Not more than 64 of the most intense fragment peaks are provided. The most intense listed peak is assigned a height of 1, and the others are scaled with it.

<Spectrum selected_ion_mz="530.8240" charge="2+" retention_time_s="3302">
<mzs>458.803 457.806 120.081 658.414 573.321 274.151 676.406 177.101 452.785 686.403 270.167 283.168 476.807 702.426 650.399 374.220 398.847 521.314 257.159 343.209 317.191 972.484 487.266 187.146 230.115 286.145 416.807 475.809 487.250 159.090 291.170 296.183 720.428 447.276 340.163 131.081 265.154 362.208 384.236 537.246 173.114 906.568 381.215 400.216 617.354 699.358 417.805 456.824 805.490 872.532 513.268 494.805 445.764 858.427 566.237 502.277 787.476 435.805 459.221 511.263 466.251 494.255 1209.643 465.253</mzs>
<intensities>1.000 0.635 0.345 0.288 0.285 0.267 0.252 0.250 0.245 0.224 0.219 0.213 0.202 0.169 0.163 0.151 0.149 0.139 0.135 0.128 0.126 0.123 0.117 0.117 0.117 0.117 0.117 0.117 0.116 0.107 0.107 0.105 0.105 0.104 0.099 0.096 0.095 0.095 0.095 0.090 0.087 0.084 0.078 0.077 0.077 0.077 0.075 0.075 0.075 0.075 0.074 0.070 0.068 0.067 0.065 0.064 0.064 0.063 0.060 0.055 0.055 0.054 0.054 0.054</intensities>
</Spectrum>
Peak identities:
m/z 187.146: a2
m/z 291.170: y3
m/z 447.276: y4
Peptide: TLKIGTRGSK
Assignment confidence: 0.60
Neutral mass: 1059.633 Da

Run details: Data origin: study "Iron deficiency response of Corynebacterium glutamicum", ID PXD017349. The sample analysed here came from Corynebacterium glutamicum ATCC 13032. Proteolysis: trypsin. The peptides were measured on TripleTOF 6600.